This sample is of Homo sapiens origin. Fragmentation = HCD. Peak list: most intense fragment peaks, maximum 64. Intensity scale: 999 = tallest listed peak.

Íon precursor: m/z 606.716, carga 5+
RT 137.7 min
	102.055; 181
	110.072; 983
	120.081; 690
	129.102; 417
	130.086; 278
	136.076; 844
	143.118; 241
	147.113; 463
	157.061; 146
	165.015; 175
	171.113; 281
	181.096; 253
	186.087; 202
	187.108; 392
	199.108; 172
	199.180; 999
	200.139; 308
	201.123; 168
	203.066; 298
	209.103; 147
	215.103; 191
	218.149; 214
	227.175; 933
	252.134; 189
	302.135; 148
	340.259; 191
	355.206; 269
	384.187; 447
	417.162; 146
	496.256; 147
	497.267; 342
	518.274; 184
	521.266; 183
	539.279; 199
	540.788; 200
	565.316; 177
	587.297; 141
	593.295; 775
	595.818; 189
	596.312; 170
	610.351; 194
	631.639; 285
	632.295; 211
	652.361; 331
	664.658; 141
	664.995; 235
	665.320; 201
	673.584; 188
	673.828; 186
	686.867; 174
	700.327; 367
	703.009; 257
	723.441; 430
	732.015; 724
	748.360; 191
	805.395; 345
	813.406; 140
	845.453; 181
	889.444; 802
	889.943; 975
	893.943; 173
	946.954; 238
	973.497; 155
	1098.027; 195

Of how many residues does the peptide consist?
27 residues.

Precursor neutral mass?
In daltons, 3028.544, from (m/z − 1.00728) × 5.

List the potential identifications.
{"LLLPTANISDVDPAHAQHYQDVLYHAK": "99%"}

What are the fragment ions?
110.072,immonium H
129.102,y1-H2O
130.086,y1-NH3
136.076,immonium Y
147.113,y1
171.113,PT-CO internal
181.096,PT-H2O internal
186.087,AN internal
187.108,DV-CO internal
199.108,PT internal
199.180,a2
200.139,y2-H2O
201.123,y2-NH3
203.066,SD internal
209.103,AH internal
215.103,DV internal
218.149,y2
227.175,b2
302.135,SDV internal
340.259,b3
355.206,y3
384.187,PTAN internal
417.162,SDVD internal
518.274,y4
593.295,y15^3
631.639,y16^3
664.658,y17^3
664.995,y17^3 M+1
703.009,y18^3
723.441,b7
732.015,y19^3
805.395,y13^2
845.453,y7
889.444,y15^2
889.943,y15^2 M+1
946.954,y16^2
973.497,y8

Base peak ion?
The identity of the m/z 199.180 peak is a2: the first 2 residues (LL), charge 1+, minus CO.

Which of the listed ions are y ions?
y1, y2, y3, y4, y7, y8, y13, y15, y16, y17, y18 and y19.